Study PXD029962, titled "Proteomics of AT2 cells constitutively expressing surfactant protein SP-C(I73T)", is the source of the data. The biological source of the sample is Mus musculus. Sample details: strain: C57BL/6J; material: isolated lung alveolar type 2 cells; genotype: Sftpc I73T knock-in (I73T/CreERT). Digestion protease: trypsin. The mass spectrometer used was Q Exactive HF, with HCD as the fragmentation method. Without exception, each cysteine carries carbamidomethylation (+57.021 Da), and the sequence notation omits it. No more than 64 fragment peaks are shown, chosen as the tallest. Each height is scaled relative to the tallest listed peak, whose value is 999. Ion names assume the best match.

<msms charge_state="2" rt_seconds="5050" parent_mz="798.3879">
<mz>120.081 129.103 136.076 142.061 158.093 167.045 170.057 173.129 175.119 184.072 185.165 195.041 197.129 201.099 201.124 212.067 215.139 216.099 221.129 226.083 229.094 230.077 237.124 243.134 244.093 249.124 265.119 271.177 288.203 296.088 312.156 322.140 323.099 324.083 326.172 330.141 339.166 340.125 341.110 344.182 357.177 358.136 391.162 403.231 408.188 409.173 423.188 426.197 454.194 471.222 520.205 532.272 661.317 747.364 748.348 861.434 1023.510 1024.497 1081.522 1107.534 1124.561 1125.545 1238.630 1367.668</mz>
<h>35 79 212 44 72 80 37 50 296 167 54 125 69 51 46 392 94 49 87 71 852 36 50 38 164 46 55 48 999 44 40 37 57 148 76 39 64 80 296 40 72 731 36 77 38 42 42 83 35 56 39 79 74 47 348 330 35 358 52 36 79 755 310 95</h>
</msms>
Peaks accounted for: 175.119 -> y1, 288.203 -> y2, 403.231 -> y3, 532.272 -> y4, 661.317 -> y5, 748.348 -> y6, 861.434 -> y7, 1024.497 -> y8, 1125.545 -> y9, 1238.630 -> y10, 1367.668 -> y11, 229.094 -> b2, 358.136 -> b3, 471.222 -> b4, 158.093 -> y1-NH3, 271.177 -> y2-NH3, 1107.534 -> y9-H2O, 212.067 -> b2-NH3, 340.125 -> b3-H2O, 341.110 -> b3-NH3, 454.194 -> b4-NH3, 201.099 -> a2, 330.141 -> a3, 173.129 -> int. LS-CO, 197.129 -> int. IT-H2O, 201.124 -> int. LS, 215.139 -> int. IT, 216.099 -> int. NE-CO, 226.083 -> int. NE-H2O, 237.124 -> int. TY-CO, 243.134 -> int. EI, 244.093 -> int. NE, 265.119 -> int. TY, 326.172 -> int. EIT-H2O, 339.166 -> int. NEI-H2O, 344.182 -> int. EIT, 357.177 -> int. NEI, 136.076 -> immonium Y
Rank 1: NNEITYLSEQ(deam)DLR 99%
PTMs: deamidation on Q10
Precursor error: +8.6 ppm
Matched intensity: 82%
Protein match: Chitinase-like protein 4 (Chil4, Q91Z98)
Residues: 63-75
Protein's organism: Mus musculus
Neutral mass: 1594.761 Da
Order taken from the database: none